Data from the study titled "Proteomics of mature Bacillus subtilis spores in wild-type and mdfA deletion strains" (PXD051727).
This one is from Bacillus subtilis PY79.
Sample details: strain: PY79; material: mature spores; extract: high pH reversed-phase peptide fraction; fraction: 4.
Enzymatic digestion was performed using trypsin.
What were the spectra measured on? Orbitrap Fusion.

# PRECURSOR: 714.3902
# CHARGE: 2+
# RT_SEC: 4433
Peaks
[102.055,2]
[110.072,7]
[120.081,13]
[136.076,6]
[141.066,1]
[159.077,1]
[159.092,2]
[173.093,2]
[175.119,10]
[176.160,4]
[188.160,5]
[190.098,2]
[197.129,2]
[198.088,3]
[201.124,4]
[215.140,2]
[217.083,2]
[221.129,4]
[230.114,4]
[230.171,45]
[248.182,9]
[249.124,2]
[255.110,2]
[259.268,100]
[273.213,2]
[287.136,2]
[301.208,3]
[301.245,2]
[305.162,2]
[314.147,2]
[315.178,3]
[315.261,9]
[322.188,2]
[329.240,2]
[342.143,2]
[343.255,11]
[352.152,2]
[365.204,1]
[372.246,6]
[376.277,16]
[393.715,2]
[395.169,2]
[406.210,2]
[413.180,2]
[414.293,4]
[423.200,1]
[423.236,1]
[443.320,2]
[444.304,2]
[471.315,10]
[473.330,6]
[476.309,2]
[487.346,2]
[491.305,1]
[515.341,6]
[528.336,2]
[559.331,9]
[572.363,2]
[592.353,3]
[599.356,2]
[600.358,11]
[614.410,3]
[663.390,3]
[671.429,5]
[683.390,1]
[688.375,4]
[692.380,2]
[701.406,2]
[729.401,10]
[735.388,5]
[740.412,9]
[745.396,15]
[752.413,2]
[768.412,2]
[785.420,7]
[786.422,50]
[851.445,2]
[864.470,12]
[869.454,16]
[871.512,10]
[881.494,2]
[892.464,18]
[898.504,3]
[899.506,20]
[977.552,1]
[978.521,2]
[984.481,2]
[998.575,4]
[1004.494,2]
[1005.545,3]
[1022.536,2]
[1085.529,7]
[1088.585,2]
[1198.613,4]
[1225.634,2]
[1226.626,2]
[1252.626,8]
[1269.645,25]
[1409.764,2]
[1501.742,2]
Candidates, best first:
1) [TMT6plex]-LTDEGFITFR (prob. 0.99)
PTMs: a TMT 6/10/11-plex tag on the N-terminus
Formula: C63[13C]4H103N14[15N]O19
Backbone bonds with an ion: 9 of 9
Order not shown by the fragments: none
Marked peaks:
102.055,E immonium
120.081,F immonium
175.119,y1
230.171,intact tag
305.162,y2-NH3
315.261,a1
322.188,y2
343.255,b1
406.210,y3-NH3
423.236,y3
444.304,b2
559.331,b3
683.390,y5
688.375,b4
740.412,y6
745.396,b5
851.445,y7-H2O
864.470,a6
869.454,y7
892.464,b6
977.552,a7
984.481,y8
1005.545,b7
1085.529,y9
1088.585,b8-H2O